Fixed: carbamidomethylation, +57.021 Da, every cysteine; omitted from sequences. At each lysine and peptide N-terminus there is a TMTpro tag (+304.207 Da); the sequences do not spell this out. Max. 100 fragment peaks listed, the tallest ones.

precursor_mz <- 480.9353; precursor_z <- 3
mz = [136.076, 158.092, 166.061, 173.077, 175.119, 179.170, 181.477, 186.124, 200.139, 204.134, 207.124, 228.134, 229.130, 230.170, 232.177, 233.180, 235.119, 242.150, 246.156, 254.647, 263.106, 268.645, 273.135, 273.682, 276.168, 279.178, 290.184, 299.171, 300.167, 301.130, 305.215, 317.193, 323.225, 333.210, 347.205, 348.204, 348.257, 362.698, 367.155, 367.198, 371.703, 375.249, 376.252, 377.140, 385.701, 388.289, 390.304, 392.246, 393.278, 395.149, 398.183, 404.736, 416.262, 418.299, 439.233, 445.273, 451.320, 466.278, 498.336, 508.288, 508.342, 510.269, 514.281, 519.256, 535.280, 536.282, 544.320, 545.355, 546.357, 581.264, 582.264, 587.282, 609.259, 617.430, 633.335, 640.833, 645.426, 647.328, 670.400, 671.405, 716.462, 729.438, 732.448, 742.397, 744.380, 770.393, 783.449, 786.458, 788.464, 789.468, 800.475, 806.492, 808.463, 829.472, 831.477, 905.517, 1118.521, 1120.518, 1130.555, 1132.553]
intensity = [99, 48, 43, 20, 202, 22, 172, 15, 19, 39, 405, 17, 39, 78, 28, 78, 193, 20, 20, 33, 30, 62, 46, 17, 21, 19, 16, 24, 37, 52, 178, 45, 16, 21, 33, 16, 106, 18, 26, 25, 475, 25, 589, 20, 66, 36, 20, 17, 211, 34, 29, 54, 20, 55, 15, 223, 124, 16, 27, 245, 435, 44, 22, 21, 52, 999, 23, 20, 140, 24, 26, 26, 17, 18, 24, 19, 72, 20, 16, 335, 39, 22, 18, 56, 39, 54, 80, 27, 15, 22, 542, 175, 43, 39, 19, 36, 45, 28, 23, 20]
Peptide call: ACPHYGK 0.99
Precursor mass error: +0.0 ppm; Backbone bonds with an ion: 6 of 6; Protein match: 1-acyl-sn-glycerol-3-phosphate acyltransferase delta (Agpat4, Q8K4X7); Location: 81-87; Organism: Mus musculus; Residues the ladder does not order: none
Matched peaks:
ion	m/z
immonium Y	136.076
cleaved tag	305.215
a1	348.257
b1	376.252
b4++	385.701
int(CPH)	395.149
int(PHY)	398.183
y4++	404.736
y1	451.320
a2	508.288
y2	508.342
b2	536.282
b3	633.335
y3	671.405
a4	742.397
b4	770.393
y4	808.463
y5	905.517

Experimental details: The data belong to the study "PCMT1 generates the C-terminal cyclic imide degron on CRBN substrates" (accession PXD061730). Species listed for the study: Homo sapiens and Mus musculus. Sample conditions: run type: fraction series; material: hippocampus; tmt channels: wild type and Crbn knockout mice (4 each); fraction: 14. Digested with trypsin. Instrument and fragmentation method: Orbitrap Eclipse, HCD.